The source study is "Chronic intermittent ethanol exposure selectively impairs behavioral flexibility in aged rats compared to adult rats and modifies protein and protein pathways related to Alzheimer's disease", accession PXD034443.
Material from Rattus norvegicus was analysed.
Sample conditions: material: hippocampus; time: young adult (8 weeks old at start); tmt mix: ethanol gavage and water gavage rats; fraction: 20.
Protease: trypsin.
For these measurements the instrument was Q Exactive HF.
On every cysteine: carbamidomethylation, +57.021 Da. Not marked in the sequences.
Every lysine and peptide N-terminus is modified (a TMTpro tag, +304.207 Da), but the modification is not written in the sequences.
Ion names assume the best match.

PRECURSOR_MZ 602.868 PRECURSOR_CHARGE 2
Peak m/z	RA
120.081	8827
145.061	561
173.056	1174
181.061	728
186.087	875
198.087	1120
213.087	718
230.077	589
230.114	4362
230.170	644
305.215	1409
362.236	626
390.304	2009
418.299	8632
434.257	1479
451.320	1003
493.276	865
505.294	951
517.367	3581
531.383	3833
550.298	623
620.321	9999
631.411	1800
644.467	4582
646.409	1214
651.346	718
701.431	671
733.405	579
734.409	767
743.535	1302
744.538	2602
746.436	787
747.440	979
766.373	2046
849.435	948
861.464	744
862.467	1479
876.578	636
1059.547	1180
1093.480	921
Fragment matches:
230.11,y(2)
418.30,b(1)
531.38,b(2)
644.47,b(3)
743.54,b(4)
213.09,y(2)-NH3
390.30,a(1)
305.22,cleaved tag
Assignment: LIIVMTPN
Conf.: 95%
Next best: -
Formula: C49[13C]7H98N10[15N]2O14S | Calculated mass: 1203.7222 Da | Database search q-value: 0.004 | Protein: Interleukin-1 receptor accessory protein-like 1 (Il1rapl1, P59824) | Organism: Rattus norvegicus | Measured neutral mass: 1203.721 Da